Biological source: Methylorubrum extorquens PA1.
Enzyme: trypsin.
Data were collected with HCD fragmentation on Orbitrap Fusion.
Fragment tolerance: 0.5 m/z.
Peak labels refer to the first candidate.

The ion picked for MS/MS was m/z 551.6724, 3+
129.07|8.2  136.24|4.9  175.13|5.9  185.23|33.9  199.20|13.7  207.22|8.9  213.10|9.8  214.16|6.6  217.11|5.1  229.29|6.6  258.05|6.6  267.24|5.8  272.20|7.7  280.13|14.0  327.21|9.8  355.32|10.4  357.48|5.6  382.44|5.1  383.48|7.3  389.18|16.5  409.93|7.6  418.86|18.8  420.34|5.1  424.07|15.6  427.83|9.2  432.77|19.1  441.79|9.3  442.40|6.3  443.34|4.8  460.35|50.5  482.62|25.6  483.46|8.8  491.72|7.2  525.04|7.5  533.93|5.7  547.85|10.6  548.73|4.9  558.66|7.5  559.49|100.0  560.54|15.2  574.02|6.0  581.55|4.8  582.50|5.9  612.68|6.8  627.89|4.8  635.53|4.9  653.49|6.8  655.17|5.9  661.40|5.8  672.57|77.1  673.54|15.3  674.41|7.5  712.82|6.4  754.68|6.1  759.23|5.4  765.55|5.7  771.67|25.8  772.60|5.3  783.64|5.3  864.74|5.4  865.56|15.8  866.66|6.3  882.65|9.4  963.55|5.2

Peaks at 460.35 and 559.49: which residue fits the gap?
The residue mass of valine (V) is 99.07, which matches the gap of 99.14.

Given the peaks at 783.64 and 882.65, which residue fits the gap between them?
The step is 99.01; valine (V) has residue mass 99.07 and matches it.

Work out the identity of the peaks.
418.86  y_12 3+
432.77  b_9-H2O 2+
441.79  b_9 2+
460.35  y_4
482.62  b_10-H2O 2+
547.85  b_11 2+
559.49  y_5
560.54  y_5 isotope
672.57  y_6
673.54  y_6 isotope
765.55  b_8-H2O
771.67  y_7
772.60  y_7 isotope
783.64  b_8
865.56  b_9-NH3
866.66  b_9-NH3 isotope
882.65  b_9

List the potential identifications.
QTGLKPSAVVIVATIR (confident, 99%)

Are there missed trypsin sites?
Missed sites: 0.

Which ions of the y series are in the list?
y4, y5, y6, y7 and y12.